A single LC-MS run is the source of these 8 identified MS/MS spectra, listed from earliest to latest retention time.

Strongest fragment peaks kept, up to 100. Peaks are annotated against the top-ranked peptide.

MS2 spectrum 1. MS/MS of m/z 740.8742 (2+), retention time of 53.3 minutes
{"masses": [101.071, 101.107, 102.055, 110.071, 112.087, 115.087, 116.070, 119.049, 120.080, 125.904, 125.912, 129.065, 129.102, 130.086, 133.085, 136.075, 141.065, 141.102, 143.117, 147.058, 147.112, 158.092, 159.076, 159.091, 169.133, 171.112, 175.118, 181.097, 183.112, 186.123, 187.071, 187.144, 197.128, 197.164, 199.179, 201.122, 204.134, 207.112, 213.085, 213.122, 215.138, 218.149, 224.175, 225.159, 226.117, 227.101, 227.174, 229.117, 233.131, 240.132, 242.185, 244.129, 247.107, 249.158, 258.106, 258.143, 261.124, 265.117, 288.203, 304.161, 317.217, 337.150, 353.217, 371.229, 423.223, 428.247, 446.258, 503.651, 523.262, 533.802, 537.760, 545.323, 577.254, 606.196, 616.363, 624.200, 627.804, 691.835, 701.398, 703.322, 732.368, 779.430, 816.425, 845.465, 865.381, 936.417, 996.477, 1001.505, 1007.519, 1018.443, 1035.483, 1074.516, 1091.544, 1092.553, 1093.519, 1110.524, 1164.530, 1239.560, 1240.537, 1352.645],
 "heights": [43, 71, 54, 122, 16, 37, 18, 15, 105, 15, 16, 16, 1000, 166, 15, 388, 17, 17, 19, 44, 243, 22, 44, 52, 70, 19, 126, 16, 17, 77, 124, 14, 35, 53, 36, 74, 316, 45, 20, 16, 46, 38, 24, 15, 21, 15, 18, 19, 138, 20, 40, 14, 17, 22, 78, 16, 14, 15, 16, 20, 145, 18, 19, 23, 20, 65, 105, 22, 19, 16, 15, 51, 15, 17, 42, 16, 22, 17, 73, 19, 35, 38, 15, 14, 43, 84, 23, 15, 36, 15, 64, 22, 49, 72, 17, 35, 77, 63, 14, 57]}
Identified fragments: 147.112 -> y1 +K, 204.134 -> y2 +G, 317.217 -> y3 +L, 446.258 -> y4 +E, 545.323 -> y5 +V, 616.363 -> y6 +A, 779.430 -> y7 +Y, 996.477 -> y9 +CN, 1110.524 -> y10 +N, 1239.560 -> y11 +E, 1352.645 -> y12 +L, 242.185 -> b2 +KL, 371.229 -> b3 +E, 865.381 -> b7, 936.417 -> b8 +A, 1035.483 -> b9 +V, 1164.530 -> b10 +E, 129.102 -> y1-H2O, 130.086 -> y1-NH3, 186.123 -> y2-H2O, 428.247 -> y4-H2O, 224.175 -> b2-H2O, 225.159 -> b2-NH3, 353.217 -> b3-H2O, 101.107 -> a1, 732.368 -> precursor-NH3(2+), 102.055 -> immonium E, 136.075 -> immonium Y
Interpretation: KLENCNYAVELGK, probability 0.99
Elemental formula: C64H105N17O21S; Theoretical neutral mass: 1479.7392 Da; Error: -3.6 ppm

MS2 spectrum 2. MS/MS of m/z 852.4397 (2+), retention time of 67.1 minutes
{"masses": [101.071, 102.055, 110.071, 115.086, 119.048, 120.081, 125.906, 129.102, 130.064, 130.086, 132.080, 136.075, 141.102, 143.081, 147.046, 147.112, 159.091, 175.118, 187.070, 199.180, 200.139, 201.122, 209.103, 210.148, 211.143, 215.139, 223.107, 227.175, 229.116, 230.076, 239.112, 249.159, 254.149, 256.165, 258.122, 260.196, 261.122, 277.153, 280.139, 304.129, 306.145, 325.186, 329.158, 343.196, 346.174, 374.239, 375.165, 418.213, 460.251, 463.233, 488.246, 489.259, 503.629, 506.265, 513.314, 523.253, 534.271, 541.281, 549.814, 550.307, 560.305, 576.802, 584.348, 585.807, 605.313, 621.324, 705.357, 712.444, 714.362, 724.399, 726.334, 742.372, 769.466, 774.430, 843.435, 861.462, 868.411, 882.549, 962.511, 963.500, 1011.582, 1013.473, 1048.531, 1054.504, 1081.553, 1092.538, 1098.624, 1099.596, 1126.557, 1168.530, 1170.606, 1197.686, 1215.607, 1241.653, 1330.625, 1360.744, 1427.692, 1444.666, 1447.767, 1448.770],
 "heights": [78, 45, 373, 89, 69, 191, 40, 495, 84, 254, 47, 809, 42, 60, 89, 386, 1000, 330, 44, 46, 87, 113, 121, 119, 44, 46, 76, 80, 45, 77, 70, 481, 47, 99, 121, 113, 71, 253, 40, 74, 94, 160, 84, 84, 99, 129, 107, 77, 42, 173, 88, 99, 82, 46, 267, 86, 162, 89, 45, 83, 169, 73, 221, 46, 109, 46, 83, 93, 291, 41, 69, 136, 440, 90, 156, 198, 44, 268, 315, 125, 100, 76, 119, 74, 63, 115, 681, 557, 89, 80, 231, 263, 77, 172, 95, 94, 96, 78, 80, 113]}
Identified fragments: 147.112 -> y1 +K, 260.196 -> y2 +I, 374.239 -> y3 +N, 489.259 -> y4 +D, 560.305 -> y5 +A, 774.430 -> y7 +TL, 861.462 -> y8 +S, 962.511 -> y9 +T, 1170.606 -> y11 +AH, 585.807 -> y11(2+), 1241.653 -> y12 +A, 621.324 -> y12(2+), 714.362 -> y13(2+) +W, 277.153 -> b2 +YL, 463.233 -> b3 +W, 534.271 -> b4 +A, 605.313 -> b5 +A, 742.372 -> b6 +H, 1215.607 -> b11, 1330.625 -> b12 +D, 1444.666 -> b13 +N, 129.102 -> y1-H2O, 130.086 -> y1-NH3, 1081.553 -> y10-H2O, 541.281 -> y10-H2O(2+), 576.802 -> y11-H2O(2+), 705.357 -> y13-H2O(2+), 1013.473 -> b9-H2O, 1126.557 -> b10-H2O, 249.159 -> a2, 843.435 -> precursor-H2O(2+), 115.086 -> internal AA-CO, 143.081 -> internal AA, 187.070 -> internal AD, 209.103 -> internal AH, 215.139 -> internal TL, 230.076 -> internal DN, 239.112 -> internal HT, 258.122 -> internal WA, 280.139 -> internal AAH, 329.158 -> internal WAA, 110.071 -> immonium H, 136.075 -> immonium Y, 159.091 -> immonium W
Interpretation: YLWAAHTSTLADNIK, probability 0.99
Elemental formula: C78H118N20O23; Theoretical neutral mass: 1702.8679 Da; Error: -1.8 ppm

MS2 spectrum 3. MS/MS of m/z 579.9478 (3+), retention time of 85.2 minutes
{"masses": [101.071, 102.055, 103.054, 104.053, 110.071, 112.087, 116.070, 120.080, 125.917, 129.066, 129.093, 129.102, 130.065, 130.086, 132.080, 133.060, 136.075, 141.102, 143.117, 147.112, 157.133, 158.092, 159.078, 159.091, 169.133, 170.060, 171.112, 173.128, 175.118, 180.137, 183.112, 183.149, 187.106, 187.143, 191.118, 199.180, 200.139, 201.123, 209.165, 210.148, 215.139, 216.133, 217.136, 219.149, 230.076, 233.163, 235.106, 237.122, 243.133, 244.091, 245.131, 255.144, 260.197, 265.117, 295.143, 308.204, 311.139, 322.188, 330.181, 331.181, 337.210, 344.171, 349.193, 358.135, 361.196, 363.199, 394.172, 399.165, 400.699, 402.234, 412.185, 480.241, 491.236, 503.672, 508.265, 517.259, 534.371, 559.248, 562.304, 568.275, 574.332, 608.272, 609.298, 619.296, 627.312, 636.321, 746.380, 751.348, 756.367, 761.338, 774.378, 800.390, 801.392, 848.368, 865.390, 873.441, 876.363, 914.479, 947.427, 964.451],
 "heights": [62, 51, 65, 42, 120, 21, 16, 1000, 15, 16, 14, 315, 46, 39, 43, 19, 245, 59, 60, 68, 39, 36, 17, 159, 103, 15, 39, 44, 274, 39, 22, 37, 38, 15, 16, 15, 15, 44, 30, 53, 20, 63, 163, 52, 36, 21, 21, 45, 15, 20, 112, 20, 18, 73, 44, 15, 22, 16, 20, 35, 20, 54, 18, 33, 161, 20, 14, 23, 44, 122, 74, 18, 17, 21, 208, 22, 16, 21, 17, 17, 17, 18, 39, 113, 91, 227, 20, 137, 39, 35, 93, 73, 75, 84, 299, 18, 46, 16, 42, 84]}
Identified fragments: 175.118 -> y1 +R, 361.196 -> y2 +W, 508.265 -> y3 +F, 636.321 -> y4 +Q, 751.348 -> y5 +D, 865.390 -> y6 +N, 964.451 -> y7 +V, 216.133 -> b2 +SK, 480.241 -> b4 +TY, 627.312 -> b5 +F, 774.378 -> b6 +F, 873.441 -> b7 +V, 158.092 -> y1-NH3, 344.171 -> y2-NH3, 491.236 -> y3-NH3, 619.296 -> y4-NH3, 848.368 -> y6-NH3, 947.427 -> y7-NH3, 609.298 -> b5-H2O, 756.367 -> b6-H2O, 746.380 -> a6, 230.076 -> internal ND, 237.122 -> internal TY-CO, 244.091 -> internal DQ, 265.117 -> internal TY, 295.143 -> internal FF, 311.139 -> internal YF, 358.135 -> internal NDQ, 394.172 -> internal TYF-H2O, 412.185 -> internal TYF, 559.248 -> internal TYFF, 101.071 -> immonium Q, 112.087 -> immonium R-NH3, 120.080 -> immonium F, 136.075 -> immonium Y, 159.091 -> immonium W
Interpretation: SKTYFFVNDQFWR, probability 0.99
Elemental formula: C84H112N20O21; Theoretical neutral mass: 1736.8311 Da; Error: -5.5 ppm

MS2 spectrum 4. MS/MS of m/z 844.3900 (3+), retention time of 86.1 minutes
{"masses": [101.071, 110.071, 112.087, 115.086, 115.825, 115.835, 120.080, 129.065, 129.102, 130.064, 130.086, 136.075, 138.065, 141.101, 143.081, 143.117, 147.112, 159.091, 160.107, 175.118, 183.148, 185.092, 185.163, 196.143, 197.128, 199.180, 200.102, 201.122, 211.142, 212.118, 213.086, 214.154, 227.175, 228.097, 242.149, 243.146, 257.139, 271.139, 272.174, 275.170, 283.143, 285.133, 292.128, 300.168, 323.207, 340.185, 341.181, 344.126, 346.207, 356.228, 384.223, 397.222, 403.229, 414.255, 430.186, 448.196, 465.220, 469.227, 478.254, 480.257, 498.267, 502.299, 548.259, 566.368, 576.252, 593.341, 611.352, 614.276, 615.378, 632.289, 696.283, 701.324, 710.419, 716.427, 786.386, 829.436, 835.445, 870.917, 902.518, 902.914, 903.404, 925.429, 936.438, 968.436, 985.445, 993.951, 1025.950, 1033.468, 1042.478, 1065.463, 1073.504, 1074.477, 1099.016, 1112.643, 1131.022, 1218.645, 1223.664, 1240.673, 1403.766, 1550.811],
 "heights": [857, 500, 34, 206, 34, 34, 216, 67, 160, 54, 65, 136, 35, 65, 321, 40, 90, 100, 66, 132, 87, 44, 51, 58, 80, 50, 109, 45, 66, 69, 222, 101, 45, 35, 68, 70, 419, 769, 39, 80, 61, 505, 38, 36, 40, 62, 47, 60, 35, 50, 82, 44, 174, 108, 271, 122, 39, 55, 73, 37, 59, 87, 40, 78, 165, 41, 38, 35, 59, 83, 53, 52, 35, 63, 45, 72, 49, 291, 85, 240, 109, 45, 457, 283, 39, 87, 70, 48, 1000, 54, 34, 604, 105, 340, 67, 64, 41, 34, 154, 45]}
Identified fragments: 175.118 -> y1 +R, 478.254 -> y3 +RM(+15.99), 696.283 -> y5 +CD, 902.914 -> y15(2+), 968.436 -> y16(2+) +M, 1025.950 -> y17(2+) +D, 1074.477 -> y18(2+) +P, 1131.022 -> y19(2+) +L, 143.081 -> b2 +AA, 271.139 -> b3 +Q, 384.223 -> b4 +L, 414.255 -> y3-CH4SO, 576.252 -> y4-NH3, 632.289 -> y5-CH4SO, 870.917 -> y15-CH4SO(2+), 936.438 -> y16-CH4SO(2+), 993.951 -> y17-CH4SO(2+), 1042.478 -> y18-CH4SO(2+), 1065.463 -> y18-H2O(2+), 1099.016 -> y19-CH4SO(2+), 115.086 -> a2, 243.146 -> a3, 356.228 -> a4, 340.185 -> internal PLE, 344.126 -> internal PDM, 469.227 -> internal PLEE, 101.071 -> immonium Q, 112.087 -> immonium R-NH3
Interpretation: AAQLPDMPLEELGQQVDCDRM(+15.99)R, probability 0.90
Elemental formula: C103H171N31O37S3; Theoretical neutral mass: 2530.1614 Da; Error: -5.2 ppm

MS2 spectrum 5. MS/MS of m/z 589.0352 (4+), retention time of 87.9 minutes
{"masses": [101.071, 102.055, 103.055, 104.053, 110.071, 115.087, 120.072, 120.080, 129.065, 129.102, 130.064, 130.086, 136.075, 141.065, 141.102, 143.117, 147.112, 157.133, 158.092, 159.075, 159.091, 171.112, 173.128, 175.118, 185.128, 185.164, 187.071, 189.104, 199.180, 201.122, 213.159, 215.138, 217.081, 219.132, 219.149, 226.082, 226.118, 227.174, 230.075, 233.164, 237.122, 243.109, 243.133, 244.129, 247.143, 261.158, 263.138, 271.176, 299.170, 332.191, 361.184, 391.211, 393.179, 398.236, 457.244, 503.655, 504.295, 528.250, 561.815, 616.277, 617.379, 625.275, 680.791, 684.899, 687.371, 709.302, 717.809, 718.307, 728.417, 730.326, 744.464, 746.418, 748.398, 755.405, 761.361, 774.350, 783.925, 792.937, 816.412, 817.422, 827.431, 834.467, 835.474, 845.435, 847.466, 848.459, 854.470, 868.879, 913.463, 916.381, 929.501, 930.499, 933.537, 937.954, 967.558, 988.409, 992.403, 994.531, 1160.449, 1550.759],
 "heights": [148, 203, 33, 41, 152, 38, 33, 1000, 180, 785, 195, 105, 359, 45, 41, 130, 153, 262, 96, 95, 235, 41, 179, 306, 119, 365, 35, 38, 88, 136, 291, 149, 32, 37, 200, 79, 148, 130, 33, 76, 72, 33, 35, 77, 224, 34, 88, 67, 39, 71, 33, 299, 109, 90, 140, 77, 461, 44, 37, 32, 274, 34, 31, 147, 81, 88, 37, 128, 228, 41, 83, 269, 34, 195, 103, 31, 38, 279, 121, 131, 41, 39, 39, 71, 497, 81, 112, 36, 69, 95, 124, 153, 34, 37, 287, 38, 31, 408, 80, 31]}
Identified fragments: 175.118 -> y1 +R, 391.211 -> y3 +CL, 504.295 -> y4 +L, 617.379 -> y5 +I, 746.418 -> y6 +E, 847.466 -> y7 +T, 994.531 -> y8 +F, 561.815 -> y9(2+) +K, 761.361 -> y19(3+), 129.065 -> b2 +AG, 528.250 -> b5 +ENR, 868.879 -> b15(2+), 158.092 -> y1-NH3, 271.176 -> y2-NH3, 728.417 -> y6-H2O, 101.071 -> a2, 102.055 -> immonium E, 120.080 -> immonium F, 159.091 -> immonium W
Interpretation: AGENRWGTDEDKFTEILCLR, probability 0.99
Elemental formula: C101H157N29O34S; Theoretical neutral mass: 2352.1168 Da; Error: -2.2 ppm

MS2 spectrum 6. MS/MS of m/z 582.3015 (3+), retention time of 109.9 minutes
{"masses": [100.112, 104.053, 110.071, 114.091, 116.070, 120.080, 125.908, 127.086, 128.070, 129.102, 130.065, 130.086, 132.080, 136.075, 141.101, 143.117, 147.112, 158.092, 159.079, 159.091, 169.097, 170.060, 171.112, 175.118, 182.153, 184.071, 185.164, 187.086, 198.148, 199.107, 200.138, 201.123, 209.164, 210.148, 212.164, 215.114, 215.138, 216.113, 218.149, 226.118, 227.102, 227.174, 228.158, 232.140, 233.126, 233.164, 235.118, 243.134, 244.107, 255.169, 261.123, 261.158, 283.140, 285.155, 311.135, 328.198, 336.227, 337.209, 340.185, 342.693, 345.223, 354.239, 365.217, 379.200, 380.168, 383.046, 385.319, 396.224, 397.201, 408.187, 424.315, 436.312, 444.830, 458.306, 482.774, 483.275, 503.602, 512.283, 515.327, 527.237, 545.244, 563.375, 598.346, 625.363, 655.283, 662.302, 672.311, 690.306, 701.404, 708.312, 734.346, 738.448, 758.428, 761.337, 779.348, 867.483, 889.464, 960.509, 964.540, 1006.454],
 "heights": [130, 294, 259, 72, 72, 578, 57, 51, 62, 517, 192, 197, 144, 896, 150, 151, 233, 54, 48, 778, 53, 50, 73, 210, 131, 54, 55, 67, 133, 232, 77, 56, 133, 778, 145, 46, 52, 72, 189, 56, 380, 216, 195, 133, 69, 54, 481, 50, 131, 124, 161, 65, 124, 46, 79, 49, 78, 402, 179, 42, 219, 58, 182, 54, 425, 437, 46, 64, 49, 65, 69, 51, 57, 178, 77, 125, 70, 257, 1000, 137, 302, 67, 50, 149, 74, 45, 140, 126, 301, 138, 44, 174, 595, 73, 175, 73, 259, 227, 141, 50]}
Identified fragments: 175.118 -> y1 +R, 232.140 -> y2 +G, 345.223 -> y3 +L, 458.306 -> y4 +L, 515.327 -> y5 +G, 701.404 -> y6 +W, 758.428 -> y7 +G, 889.464 -> y8 +M, 960.509 -> y9 +A, 171.112 -> b2 +LG, 285.155 -> b3 +N, 672.311 -> b7, 158.092 -> y1-NH3, 215.114 -> y2-NH3, 328.198 -> y3-NH3, 342.693 -> y6-NH3(2+), 655.283 -> b7-NH3, 143.117 -> a2, 104.053 -> immonium M, 159.091 -> immonium W
Interpretation: LGNGVQCLAMGWGLLGR, probability 0.99
Elemental formula: C76H125N23O20S2; Theoretical neutral mass: 1743.8913 Da; Error: -4.9 ppm
Probably co-isolated: HPYFYAPELLFFAK, charge 3, m/z 581.63; its peaks: 147.112 -> y1, 218.149 -> y2, 235.118 -> b2, 365.217 -> y3, 512.283 -> y4, 545.244 -> b4, 708.312 -> b5, 738.448 -> y6, 779.348 -> b6, 964.540 -> y8

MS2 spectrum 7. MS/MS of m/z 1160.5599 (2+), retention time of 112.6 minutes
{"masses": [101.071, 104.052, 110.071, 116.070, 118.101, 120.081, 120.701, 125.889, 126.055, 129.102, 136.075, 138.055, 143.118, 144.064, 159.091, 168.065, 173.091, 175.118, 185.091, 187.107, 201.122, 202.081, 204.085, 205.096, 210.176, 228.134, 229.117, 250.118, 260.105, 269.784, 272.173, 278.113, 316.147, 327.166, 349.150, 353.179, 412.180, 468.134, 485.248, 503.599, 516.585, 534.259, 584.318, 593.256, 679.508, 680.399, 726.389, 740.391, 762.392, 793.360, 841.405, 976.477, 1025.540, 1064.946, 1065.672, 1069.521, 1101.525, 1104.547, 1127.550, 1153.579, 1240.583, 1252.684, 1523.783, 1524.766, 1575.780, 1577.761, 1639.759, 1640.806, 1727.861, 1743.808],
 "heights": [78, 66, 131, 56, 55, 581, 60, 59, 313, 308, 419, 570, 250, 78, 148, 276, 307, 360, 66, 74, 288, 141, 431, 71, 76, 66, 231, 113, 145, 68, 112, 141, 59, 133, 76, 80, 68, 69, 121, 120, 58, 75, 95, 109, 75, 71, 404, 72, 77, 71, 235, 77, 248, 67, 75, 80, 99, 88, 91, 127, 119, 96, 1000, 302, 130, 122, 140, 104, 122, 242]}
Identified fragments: 175.118 -> y1 +R, 485.248 -> y3 +FY, 584.318 -> y4 +V, 726.389 -> y6 +AA, 841.405 -> y7 +D, 1025.540 -> y9 +AI, 1153.579 -> y10 +Q, 1252.684 -> y11 +V, 1523.783 -> y14 +PSS, 762.392 -> y14(2+), 1727.861 -> y16 +GF, 229.117 -> b2 +DI, 316.147 -> b3 +S, 593.256 -> b5 +NY, 412.180 -> b4-H2O, 201.122 -> a2, 185.091 -> internal PS, 187.107 -> internal SV, 202.081 -> internal SN, 205.096 -> internal GF, 228.134 -> internal VQ, 250.118 -> internal NY-CO, 278.113 -> internal NY, 101.071 -> immonium Q, 120.081 -> immonium F, 136.075 -> immonium Y
Interpretation: DISNYGFPSSVQAIDAAVFYR, probability 0.99
Elemental formula: C106H154N26O33; Theoretical neutral mass: 2319.1172 Da; Error: -5.1 ppm

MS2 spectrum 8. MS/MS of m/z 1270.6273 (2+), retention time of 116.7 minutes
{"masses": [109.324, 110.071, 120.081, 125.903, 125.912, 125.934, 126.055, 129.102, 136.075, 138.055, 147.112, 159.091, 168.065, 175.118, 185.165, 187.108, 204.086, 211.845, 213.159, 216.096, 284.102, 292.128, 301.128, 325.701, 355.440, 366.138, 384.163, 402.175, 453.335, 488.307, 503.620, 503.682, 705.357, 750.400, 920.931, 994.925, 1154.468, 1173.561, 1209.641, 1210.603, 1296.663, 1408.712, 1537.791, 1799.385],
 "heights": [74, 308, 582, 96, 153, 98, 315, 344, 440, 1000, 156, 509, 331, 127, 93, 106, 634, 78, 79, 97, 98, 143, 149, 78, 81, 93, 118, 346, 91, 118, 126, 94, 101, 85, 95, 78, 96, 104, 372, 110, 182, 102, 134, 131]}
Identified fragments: 147.112 -> y1 +K, 488.307 -> y4 +DLL, 750.400 -> y6 +FD, 1209.641 -> y10, 301.128 -> b2 +WN, 402.175 -> b3 +T, 129.102 -> y1-H2O, 284.102 -> b2-NH3, 384.163 -> b3-H2O, 120.081 -> immonium F, 136.075 -> immonium Y, 159.091 -> immonium W
Interpretation: WNTFYQYLQSPFSKFDDLLK, probability 0.90
Elemental formula: C123H170N26O33; Theoretical neutral mass: 2539.2424 Da; Error: -0.9 ppm

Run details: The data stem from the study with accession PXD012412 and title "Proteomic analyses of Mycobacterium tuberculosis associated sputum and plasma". The study covers Mycobacterium tuberculosis and Homo sapiens. Sample conditions: extract: FASP tryptic digest. The enzyme used for digestion was trypsin. Instrument used: Q Exactive. Fragmentation used: HCD.